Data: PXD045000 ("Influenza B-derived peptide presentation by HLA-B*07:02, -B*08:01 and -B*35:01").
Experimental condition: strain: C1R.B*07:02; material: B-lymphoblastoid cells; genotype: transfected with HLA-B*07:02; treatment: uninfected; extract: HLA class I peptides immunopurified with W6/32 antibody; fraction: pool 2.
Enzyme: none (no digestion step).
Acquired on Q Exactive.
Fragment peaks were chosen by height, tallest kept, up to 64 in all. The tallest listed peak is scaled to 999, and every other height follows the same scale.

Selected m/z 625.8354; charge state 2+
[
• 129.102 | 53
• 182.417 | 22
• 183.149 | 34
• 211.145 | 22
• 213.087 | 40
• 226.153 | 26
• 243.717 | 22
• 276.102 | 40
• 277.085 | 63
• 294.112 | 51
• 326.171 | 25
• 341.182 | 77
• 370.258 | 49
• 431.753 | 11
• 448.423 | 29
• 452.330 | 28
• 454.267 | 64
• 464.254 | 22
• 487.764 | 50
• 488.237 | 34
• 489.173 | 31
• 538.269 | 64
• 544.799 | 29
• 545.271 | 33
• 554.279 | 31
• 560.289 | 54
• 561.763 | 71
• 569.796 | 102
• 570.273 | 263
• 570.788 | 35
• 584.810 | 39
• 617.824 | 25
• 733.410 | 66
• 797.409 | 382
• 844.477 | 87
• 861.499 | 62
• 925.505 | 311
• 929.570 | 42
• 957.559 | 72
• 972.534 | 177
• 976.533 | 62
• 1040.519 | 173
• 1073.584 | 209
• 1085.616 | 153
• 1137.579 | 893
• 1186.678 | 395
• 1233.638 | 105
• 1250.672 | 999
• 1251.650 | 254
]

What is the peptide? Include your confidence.
IPDKPRHIQM[Oxidation], confident, 99%

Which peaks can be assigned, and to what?
183.149 = a2, 211.145 = b2, 276.102 = y2-H2O, 277.085 = y2-NH3, 294.112 = y2, 326.171 = b3, 341.182 = int PDK, 454.267 = b4, 560.289 = y9-H2O++, 733.410 = y6-CH4SO, 797.409 = y6, 844.477 = b7, 925.505 = y7, 929.570 = a8, 957.559 = b8, 976.533 = y8-CH4SO, 1040.519 = y8, 1073.584 = y9-CH4SO, 1085.616 = b9, 1137.579 = y9, 1250.672 = precursor